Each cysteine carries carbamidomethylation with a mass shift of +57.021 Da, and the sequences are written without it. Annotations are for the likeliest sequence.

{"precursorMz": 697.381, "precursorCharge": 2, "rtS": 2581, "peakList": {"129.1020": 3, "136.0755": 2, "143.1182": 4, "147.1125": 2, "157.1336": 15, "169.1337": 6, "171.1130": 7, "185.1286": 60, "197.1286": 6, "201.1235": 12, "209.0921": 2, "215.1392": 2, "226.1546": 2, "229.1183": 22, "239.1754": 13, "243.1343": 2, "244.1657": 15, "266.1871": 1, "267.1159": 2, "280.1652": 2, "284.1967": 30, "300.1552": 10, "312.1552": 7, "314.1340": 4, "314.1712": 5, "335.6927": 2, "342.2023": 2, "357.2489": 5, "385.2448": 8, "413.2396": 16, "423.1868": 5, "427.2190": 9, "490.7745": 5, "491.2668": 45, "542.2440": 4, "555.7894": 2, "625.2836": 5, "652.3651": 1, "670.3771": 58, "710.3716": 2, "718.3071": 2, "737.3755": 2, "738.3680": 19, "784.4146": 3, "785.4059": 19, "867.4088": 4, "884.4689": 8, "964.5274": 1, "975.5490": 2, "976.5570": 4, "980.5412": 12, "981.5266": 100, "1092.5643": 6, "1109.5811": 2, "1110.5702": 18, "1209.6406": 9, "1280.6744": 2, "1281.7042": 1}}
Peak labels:
m/z 129.1020: y1-18
m/z 143.1182: int AV-28
m/z 147.1125: y1
m/z 157.1336: a2
m/z 169.1337: int PV-28
m/z 171.1130: int AV
m/z 185.1286: b2
m/z 197.1286: int PV
m/z 201.1235: int VE-28
m/z 215.1392: int EL-28
m/z 226.1546: y2-18
m/z 229.1183: int VE
m/z 243.1343: int EL
m/z 244.1657: y2
m/z 266.1871: b3-18
m/z 284.1967: b3
m/z 300.1552: int AVE
m/z 312.1552: int PVN(deam)
m/z 314.1340: int PSE
m/z 335.6927: y6^2
m/z 357.2489: y3
m/z 385.2448: a4
m/z 413.2396: b4
m/z 427.2190: int PSEL
m/z 491.2668: y9^2
m/z 555.7894: y10^2
m/z 625.2836: int PVN(deam)PSE
m/z 652.3651: y6-18
m/z 670.3771: y6
m/z 785.4059: y7
m/z 884.4689: y8
m/z 981.5266: y9
m/z 1092.5643: y10-18
m/z 1110.5702: y10
m/z 1209.6406: y11
m/z 1280.6744: y12
Peptide candidates:
  IAVEPVN(deam)PSELPK: 0.99
Theoretical neutral mass: 1392.7500 Da
Share of listed intensity explained: 85%
Species: Homo sapiens
Precursor neutral mass: 1392.747 Da

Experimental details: The sample material stems from Homo sapiens. Proteolysis was carried out with trypsin. Fragmentation used: HCD.